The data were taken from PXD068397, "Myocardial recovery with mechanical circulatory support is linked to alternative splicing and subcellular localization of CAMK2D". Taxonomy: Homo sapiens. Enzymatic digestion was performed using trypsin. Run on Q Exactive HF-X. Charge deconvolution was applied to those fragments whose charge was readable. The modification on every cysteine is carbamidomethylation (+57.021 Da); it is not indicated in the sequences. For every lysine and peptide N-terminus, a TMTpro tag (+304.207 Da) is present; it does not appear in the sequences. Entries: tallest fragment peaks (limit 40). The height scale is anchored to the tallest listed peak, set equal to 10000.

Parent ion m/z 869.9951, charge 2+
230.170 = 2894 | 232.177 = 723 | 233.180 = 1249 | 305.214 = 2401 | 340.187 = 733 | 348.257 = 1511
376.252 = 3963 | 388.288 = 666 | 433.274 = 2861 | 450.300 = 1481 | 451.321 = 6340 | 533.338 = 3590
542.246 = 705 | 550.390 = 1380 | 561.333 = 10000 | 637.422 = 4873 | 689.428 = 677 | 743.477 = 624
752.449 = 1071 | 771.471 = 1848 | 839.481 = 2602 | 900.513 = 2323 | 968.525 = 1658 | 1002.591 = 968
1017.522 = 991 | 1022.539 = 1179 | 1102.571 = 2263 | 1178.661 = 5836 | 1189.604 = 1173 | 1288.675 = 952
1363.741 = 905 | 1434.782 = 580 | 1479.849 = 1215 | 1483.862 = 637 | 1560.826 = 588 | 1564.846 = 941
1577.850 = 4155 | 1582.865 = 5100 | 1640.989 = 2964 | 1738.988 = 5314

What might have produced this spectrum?
AGQPLESDSVK 0.99

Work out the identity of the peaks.
m/z 305.21: tag ion
m/z 340.19: internal-PLE
m/z 348.26: a1
m/z 376.25: b1
m/z 433.27: b2
m/z 451.32: y1
m/z 533.34: a3
m/z 542.25: internal-PLESD
m/z 550.39: y2
m/z 561.33: b3
m/z 637.42: y3
m/z 743.48: a5
m/z 752.45: y4
m/z 771.47: b5
m/z 839.48: y5
m/z 900.51: b6
m/z 968.53: y6
m/z 1102.57: b8
m/z 1178.66: y8
m/z 1189.60: b9
m/z 1288.68: b10
m/z 1363.74: y10
m/z 1738.99: prec

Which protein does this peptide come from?
TBC1 domain family member 24 (TBC1D24, Q9ULP9), residues 256 to 266.